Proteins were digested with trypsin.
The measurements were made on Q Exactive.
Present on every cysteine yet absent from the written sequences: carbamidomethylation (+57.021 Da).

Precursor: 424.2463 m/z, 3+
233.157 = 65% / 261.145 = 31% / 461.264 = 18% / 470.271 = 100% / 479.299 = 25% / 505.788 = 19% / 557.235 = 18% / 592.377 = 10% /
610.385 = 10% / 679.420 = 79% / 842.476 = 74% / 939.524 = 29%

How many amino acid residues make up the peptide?
Peptide length = 11 residues.

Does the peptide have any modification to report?
No modification to report.

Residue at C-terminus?
Lysine, symbol K.

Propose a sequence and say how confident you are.
LFAPYSIFKGK
Reliability: high

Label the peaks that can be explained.
y4 479.299; y5 592.377; y6 679.420; y7 842.476; y8 939.524; y8^2 470.271; y9^2 505.788; y8-18^2 461.264

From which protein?
Single-stranded DNA-binding protein WHY2, mitochondrial (WHY2, Q8VYF7), residues 54 to 64 (not unique: other genes encoding it, 2).

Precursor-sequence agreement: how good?
m/z calculated: 424.2447. Resulting error: +3.9 ppm.

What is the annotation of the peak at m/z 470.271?
mz=470.271; ion=y8^2; description=the last 8 residues (PYSIFKGK), charge 2+